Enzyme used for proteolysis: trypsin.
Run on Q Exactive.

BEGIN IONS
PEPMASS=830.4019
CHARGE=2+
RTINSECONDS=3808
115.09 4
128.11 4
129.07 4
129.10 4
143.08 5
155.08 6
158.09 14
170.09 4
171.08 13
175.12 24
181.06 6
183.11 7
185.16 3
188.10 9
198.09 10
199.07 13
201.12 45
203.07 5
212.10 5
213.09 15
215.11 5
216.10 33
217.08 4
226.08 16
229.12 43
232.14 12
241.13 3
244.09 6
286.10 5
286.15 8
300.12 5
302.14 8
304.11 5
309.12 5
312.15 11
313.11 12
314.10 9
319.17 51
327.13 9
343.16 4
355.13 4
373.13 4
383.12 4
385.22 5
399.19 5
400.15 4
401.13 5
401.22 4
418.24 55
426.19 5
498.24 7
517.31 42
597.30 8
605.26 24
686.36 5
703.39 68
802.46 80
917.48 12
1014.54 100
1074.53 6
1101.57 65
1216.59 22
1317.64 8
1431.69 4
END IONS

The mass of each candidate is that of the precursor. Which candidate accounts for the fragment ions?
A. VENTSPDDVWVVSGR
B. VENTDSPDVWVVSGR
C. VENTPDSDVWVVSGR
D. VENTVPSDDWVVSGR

Answer: B (VENTDSPDVWVVSGR). b and y ions that find a matching peak: 13 for A, 15 for B, 13 for C and 11 for D.

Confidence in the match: firm
Fragment assignments: 158.09 is y1-NH3; 175.12 is y1; 188.10 is internal-NT-CO; 198.09 is internal-NT-H2O; 199.07 is internal-TD-H2O; 201.12 is a2; 203.07 is internal-DS; 213.09 is internal-PD; 215.11 is y2-NH3; 216.10 is internal-NT; 217.08 is internal-TD; 226.08 is internal-EN-H2O; 229.12 is b2; 232.14 is y2; 244.09 is internal-EN; 286.10 is internal-TDS-H2O; 286.15 is internal-VW; 300.12 is internal-DSP; 302.14 is y3-NH3; 304.11 is internal-TDS; 312.15 is internal-PDV; 319.17 is y3; 343.16 is b3; 385.22 is internal-VWV; 399.19 is internal-SPDV; 401.22 is y4-NH3; 418.24 is y4; 426.19 is b4-H2O; 498.24 is internal-PDVW; 517.31 is y5; 597.30 is internal-PDVWV; 686.36 is y6-NH3; 703.39 is y6; 802.46 is y7; 917.48 is y8; 1014.54 is y9; 1101.57 is y10; 1216.59 is y11; 1317.64 is y12; 1431.69 is y13